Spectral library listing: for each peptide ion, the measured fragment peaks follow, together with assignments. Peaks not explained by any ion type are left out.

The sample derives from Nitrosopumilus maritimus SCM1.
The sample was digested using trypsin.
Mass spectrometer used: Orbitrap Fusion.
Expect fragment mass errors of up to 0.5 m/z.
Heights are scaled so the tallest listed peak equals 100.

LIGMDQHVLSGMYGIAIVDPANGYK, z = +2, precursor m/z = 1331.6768
481.2 | 18 y4;
649.4 | 100 y6;
650.4 | 36 y6 isotope;
747.3 | 9 y7-NH3;
764.5 | 15 y7;
795.4 | 23 b7;
863.4 | 14 y8;
866.5 | 14 a8;
894.5 | 30 b8;
1007.5 | 18 b9;
1008.5 | 11 b9 isotope;
1047.6 | 17 y10;
1076.5 | 10 b10-H2O;
1094.6 | 11 b10;
1151.6 | 9 b11;
1217.7 | 15 y12;
1218.5 | 12 y12 isotope;
1218.9 | 16 y23++;
1322.7 | 10 precursor-H2O++;
1445.7 | 11 b13;
1502.7 | 10 b14;
1615.9 | 10 b15
Posterior probability: 0.99

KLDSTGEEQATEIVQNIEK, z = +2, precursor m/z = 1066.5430
147.1 | 48 y1;
276.1 | 40 y2;
357.2 | 67 b3;
503.4 | 100 y4;
631.4 | 77 y5;
730.4 | 80 y6;
843.5 | 52 y7;
860.4 | 47 b8;
872.5 | 53 b16++;
972.7 | 55 y8;
988.6 | 37 b9;
1057.6 | 76 precursor-H2O++;
1073.7 | 62 y9;
1144.7 | 62 y10;
1272.7 | 64 y11;
1289.6 | 49 b12;
1401.8 | 40 y12;
1402.7 | 100 b13;
1501.9 | 94 b14;
1502.8 | 50 b14 isotope;
1587.8 | 54 y14;
1629.8 | 36 b15;
1857.0 | 38 b17;
1891.0 | 36 y17
Posterior probability: 0.99

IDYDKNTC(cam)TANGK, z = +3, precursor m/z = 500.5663
129.1 | 69 y1-H2O;
136.1 | 35 imm Y;
147.2 | 12 y1;
201.2 | 56 a2;
204.2 | 33 y2;
229.1 | 46 b2;
301.3 | 13 y3-NH3;
318.3 | 29 y3;
389.3 | 21 y4;
490.3 | 34 y5;
497.3 | 39 y9++;
554.8 | 29 y10++;
627.4 | 14 y11-H2O++;
636.4 | 77 y11++;
650.4 | 24 y6;
684.9 | 16 y12-H2O++;
693.9 | 100 y12++;
751.5 | 36 y7;
752.4 | 14 y7 isotope;
848.4 | 17 y8-NH3;
865.5 | 60 y8;
866.5 | 32 y8 isotope;
993.5 | 15 y9;
1108.5 | 12 y10
Posterior probability: 0.99

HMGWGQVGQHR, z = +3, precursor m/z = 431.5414
159.1 | 27 imm W;
175.1 | 51 y1;
249.1 | 19 y4++;
269.2 | 25 b2;
312.2 | 21 y2;
422.3 | 23 y3-H2O;
440.3 | 33 y3;
497.3 | 100 y4;
498.3 | 31 y4 isotope;
512.2 | 18 b4;
569.3 | 25 b5;
596.4 | 46 y5;
697.4 | 29 b6
Posterior probability: 0.99

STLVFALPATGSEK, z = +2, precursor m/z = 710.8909
189.1 | 8 b2;
284.2 | 72 b3-H2O;
302.2 | 27 b3;
373.3 | 12 a4;
383.2 | 4 b4-H2O;
401.2 | 13 b4;
420.3 | 5 y4;
520.3 | 4 a5;
521.3 | 11 y5;
530.3 | 5 b5-H2O;
601.4 | 7 b6-H2O;
619.4 | 4 b6;
671.4 | 5 y7-H2O;
689.4 | 100 y7;
690.4 | 23 y7 isotope;
802.5 | 30 y8;
803.5 | 9 y8 isotope;
873.5 | 46 y9;
874.5 | 21 y9 isotope;
1020.6 | 94 y10;
1021.6 | 45 y10 isotope;
1119.7 | 21 y11;
1120.7 | 10 y11 isotope
Posterior probability: 0.99